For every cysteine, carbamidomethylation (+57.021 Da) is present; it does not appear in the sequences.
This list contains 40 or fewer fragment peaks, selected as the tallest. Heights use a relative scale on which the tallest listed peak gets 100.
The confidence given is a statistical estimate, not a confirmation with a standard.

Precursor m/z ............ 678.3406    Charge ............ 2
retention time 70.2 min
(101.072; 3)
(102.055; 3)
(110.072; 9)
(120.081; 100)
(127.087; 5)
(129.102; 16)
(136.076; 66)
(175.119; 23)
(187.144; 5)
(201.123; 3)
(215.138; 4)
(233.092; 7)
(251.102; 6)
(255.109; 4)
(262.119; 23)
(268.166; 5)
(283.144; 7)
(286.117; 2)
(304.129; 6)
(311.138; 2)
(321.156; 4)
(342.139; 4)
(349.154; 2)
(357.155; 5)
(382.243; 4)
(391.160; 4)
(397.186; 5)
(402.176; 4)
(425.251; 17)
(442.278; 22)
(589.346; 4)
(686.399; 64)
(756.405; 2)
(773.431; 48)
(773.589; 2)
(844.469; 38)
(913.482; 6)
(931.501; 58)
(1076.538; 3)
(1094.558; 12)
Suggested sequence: GGFYSASPFPGLR
Est. probability: 99%
Calculated monoisotopic mass: 1354.6670 Da | Mass error: -0.2 ppm | Explained intensity: 84% | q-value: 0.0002 | Protein: Sphingomyelin phosphodiesterase (DPMN_009325, A0A9D4RXY7) | Location: 378-390 | Organism: Dreissena polymorpha
What each peak is:
| m/z | ion |
|---|---|
| 120.081 | imm F |
| 136.076 | imm Y |
| 175.119 | y1 |
| 233.092 | internal YS-H2O |
| 251.102 | internal YS |
| 262.119 | b3 |
| 268.166 | internal PGL |
| 283.144 | internal FY-CO |
| 311.138 | internal FY |
| 425.251 | y4-NH3 |
| 442.278 | y4 |
| 589.346 | y5 |
| 686.399 | y6 |
| 756.405 | y7-NH3 |
| 773.431 | y7 |
| 844.469 | y8 |
| 913.482 | y9-H2O |
| 931.501 | y9 |
| 1094.558 | y10 |

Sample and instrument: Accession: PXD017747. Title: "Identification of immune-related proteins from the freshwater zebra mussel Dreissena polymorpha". Sample: Dreissena polymorpha. Proteolytic enzyme: trypsin. Tandem mass spectra were obtained on Q Exactive HF.